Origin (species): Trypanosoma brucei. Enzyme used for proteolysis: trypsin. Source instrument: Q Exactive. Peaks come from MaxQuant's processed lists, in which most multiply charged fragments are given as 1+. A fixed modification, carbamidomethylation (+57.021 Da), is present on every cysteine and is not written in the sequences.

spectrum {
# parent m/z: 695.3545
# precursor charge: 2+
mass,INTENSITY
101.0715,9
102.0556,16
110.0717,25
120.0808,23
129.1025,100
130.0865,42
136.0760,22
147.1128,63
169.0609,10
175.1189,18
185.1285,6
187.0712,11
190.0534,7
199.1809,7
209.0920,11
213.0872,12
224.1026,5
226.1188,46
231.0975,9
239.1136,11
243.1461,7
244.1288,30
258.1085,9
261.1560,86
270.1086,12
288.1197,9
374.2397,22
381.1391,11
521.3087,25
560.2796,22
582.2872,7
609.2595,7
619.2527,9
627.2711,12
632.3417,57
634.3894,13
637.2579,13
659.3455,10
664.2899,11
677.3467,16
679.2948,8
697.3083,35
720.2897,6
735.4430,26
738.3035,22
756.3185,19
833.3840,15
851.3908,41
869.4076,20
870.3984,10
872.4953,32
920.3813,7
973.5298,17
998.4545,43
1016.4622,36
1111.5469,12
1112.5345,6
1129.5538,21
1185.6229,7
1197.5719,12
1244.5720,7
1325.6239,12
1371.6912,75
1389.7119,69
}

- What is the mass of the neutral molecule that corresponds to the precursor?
  Neutral mass: 1388.694 Da; formula: (m/z − 1.00728) × 2.

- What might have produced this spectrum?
  EGTETHTLFLNK
Assignment confidence: almost certain

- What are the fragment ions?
  - a1, 102.0556
- immonium H, 110.0717
- immonium F, 120.0808
- y1-H2O, 129.1025
- y1-NH3, 130.0865
- y1, 147.1128
- b2-H2O, 169.0609
- b2, 187.0712
- int(TE-H2O), 213.0872
- int(TE), 231.0975
- int(TH), 239.1136
- y2-H2O, 243.1461
- y2-NH3, 244.1288
- y2, 261.1560
- b3-H2O, 270.1086
- b3, 288.1197
- y3, 374.2397
- y4, 521.3087
- y5, 634.3894
- b6-H2O, 637.2579
- y6, 735.4430
- b7-H2O, 738.3035
- b7, 756.3185
- b8-H2O, 851.3908
- b8, 869.4076
- y7, 872.4953
- b9-H2O, 998.4545
- b9, 1016.4622
- b10-H2O, 1111.5469
- b10, 1129.5538
- y10-H2O, 1185.6229

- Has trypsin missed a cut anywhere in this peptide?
  No missed cleavages.

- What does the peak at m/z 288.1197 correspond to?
  The peak at m/z 288.1197 is assigned to b3, which represents the first 3 residues (EGT), charge 1+.